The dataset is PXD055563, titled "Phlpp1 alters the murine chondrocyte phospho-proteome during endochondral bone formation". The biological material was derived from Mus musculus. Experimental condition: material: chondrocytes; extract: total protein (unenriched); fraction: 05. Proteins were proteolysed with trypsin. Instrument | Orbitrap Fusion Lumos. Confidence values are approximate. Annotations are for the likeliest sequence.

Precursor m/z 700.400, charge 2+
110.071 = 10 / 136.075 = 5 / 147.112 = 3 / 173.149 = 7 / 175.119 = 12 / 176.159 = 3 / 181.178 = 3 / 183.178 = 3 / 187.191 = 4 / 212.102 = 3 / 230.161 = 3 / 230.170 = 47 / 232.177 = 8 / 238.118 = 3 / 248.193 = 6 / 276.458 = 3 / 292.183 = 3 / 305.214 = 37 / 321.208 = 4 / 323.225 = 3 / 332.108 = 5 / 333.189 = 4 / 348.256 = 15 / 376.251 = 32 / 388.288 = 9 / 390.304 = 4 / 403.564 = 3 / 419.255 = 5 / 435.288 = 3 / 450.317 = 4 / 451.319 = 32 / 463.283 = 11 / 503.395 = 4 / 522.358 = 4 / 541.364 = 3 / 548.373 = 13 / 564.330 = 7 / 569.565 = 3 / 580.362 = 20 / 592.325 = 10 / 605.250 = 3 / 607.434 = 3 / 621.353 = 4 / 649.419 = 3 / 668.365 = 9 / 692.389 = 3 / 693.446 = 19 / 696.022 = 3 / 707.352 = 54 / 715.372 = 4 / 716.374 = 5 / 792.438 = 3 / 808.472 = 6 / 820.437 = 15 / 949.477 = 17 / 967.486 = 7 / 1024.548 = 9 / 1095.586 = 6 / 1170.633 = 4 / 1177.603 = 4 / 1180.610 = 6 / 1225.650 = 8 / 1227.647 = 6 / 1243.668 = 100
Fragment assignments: y1 +K(tmtpro) at 451.32 | y2 +E at 580.36 | y3 +L at 693.45 | y4 +D at 808.47 | y6 +SE at 1024.55 | b1 +(tmtpro)-A at 376.25 | b2 +S at 463.28 | b3 +E at 592.33 | b4 +D at 707.35 | b5 +L at 820.44 | b6 +E at 949.48 | a1 at 348.26 | a2 at 435.29 | a3 at 564.33 | a5 at 792.44 | internal-SED at 332.11 | whole tag at 305.21
Peptide call: (tmtpro)-ASEDLEK(tmtpro) (prob. 0.90); alternatively (tmtpro)-ASEDIEK(tmtpro) (prob. 0.05)
Formula: C48[13C]14H104N10[15N]4O21; Calculated monoisotopic mass: 1398.7852 Da; Intensity explained: 44%; Bond coverage: 6 of 6; Residues whose order the peaks leave open: none